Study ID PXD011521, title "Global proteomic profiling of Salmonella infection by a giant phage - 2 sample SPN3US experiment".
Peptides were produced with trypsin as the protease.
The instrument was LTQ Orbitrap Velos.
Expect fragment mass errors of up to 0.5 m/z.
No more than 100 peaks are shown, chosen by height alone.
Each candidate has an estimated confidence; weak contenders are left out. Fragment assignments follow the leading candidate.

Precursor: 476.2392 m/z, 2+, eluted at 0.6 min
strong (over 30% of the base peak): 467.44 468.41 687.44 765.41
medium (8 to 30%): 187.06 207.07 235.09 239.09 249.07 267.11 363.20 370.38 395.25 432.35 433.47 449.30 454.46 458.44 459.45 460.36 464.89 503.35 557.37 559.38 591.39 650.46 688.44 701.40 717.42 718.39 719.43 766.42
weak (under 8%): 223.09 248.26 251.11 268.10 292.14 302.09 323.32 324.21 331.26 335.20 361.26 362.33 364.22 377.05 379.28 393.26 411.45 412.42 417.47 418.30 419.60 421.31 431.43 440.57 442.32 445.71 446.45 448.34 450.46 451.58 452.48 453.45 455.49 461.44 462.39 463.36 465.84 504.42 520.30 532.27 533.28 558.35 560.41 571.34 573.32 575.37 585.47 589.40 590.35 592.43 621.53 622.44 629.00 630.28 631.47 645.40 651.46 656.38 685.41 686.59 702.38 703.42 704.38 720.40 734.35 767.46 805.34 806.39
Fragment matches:
331.26	y3
432.35	y4
503.35	y5
650.46	y6
765.41	y7
187.06	b2
302.09	b3
449.30	b4
520.30	b5
734.35	b7
805.34	b8
467.44	precursor-H2O++
504.42	y5 iso1
651.46	y6 iso1
766.42	y7 iso1
Putative peptide: GEDFATLAK (0.90)
Modifications: none
Formula: C42H66N10O15
Monoisotopic mass: 950.4709 Da
Explained intensity: 21%
Backbone bonds with an ion: 7 of 8
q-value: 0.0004
Measured neutral mass: 950.464 Da